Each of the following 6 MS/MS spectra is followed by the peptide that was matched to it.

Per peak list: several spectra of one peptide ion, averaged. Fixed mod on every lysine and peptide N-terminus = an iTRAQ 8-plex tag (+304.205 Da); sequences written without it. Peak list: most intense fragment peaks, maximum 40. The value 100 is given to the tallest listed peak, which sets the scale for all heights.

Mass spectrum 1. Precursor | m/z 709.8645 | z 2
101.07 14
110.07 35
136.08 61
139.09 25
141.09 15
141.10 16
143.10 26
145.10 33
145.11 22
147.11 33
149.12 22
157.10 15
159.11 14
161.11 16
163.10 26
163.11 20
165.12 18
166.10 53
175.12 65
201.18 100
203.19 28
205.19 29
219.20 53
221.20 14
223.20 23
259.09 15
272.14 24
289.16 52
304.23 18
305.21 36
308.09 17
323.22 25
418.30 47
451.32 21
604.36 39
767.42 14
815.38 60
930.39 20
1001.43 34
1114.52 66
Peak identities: y1 +R 175.12, y2 +N 289.16, y6 815.38, y7 +D 930.39, y8 +A 1001.43, b1 +L 418.30, b3 +AD 604.36, b4 +Y 767.42, y2-17 272.14, imm(Y) 136.08, intact tag 305.21
Top hit: LADYYAENR
Confidence in the match: confident

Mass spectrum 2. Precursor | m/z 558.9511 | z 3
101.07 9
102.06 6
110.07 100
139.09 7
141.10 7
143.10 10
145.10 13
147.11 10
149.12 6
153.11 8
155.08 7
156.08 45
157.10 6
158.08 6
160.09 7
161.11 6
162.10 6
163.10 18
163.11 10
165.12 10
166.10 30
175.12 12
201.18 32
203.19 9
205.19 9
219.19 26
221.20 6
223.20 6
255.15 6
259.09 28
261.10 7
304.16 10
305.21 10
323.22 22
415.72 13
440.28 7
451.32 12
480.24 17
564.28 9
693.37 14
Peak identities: y1 +H 156.08, y2 +V 255.15, b4 693.37, b5(2+) +H 415.72, b6(2+) +E 480.24, b8-18(2+) 564.28, imm(Q) 101.07, imm(E) 102.06, imm(H) 110.07, intact tag 305.21
Top hit: TTGEHEVSFQVH
Confidence in the match: probable

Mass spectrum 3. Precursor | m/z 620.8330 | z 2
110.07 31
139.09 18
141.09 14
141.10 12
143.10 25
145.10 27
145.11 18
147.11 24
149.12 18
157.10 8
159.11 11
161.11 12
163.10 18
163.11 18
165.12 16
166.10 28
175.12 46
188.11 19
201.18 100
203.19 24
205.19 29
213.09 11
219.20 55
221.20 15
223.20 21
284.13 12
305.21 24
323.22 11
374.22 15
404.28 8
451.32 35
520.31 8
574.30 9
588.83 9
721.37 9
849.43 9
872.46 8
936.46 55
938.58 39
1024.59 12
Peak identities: y1 +R 175.12, y3 +AQ 374.22, y5 +AE 574.30, y6 +F 721.37, y7 +Q 849.43, b2 +SQ 520.31, intact tag 305.21
Top hit: SQFAEAQR
Confidence in the match: probable

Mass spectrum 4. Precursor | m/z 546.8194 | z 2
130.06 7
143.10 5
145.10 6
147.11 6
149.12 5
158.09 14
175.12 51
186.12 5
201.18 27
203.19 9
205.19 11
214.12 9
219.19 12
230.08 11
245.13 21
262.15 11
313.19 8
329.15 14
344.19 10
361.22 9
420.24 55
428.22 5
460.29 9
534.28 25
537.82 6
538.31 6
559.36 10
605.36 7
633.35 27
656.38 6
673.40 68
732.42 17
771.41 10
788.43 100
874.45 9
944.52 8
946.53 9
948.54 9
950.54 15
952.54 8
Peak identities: y1 +R 175.12, y2 +S 262.15, y3 +V 361.22, y4 +V 460.29, y5 +V 559.36, y6 +N 673.40, b1 +N[+0.9840] 420.24, b2 +N 534.28, b3 +V 633.35, b4 +V 732.42, y1-17 158.09, y2-17 245.13, y3-17 344.19, y6-17 656.38, a3 605.36, parent-18(2+) 537.82, parent-17(2+) 538.31, internal-NV-28 186.12, internal-NV 214.12, internal-NVV 313.19
Top hit: N[+0.9840]NVVVSR
Confidence in the match: confident

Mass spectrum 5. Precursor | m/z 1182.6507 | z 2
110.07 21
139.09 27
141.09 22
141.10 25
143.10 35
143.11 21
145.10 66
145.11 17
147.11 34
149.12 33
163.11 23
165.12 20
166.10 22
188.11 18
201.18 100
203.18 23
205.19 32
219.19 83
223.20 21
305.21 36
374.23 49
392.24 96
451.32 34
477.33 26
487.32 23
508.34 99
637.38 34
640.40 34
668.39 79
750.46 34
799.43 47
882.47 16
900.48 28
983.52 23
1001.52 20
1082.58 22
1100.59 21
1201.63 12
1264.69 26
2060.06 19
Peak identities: y1 +K 451.32, y2 +G 508.34, y3 +E 637.38, y4 +L 750.46, y9 1264.69, b1 +S 392.24, b3 +LY 668.39, b4 +M 799.43, b5 +T 900.48, b6 +T 1001.52, b7 +V 1100.59, b8 +T 1201.63, b2-18 487.32, b5-18 882.47, b6-18 983.52, b7-18 1082.58, a2 477.33, a3 640.40, intact tag 305.21
Top hit: SLYMTTVTADNILEGK
Confidence in the match: confident

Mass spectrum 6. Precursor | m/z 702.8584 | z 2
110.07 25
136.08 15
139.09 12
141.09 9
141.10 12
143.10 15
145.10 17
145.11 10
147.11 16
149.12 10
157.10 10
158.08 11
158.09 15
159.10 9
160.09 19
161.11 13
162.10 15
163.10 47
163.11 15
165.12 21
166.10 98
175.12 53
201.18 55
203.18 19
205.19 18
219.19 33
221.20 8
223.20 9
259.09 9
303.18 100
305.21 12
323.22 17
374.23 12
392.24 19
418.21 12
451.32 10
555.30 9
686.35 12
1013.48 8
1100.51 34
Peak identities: y1 +R 175.12, y3 +GA 303.18, y4 +N[+0.9840] 418.21, y9 1013.48, b1 +S 392.24, b2 +Y 555.30, b3 +M 686.35, y1-17 158.09, imm(Y) 136.08, intact tag 305.21
Top hit: SYMITSN[+0.9840]GAR
Confidence in the match: confident

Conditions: Taxonomy: Escherichia coli. Fragment ions were generated by HCD.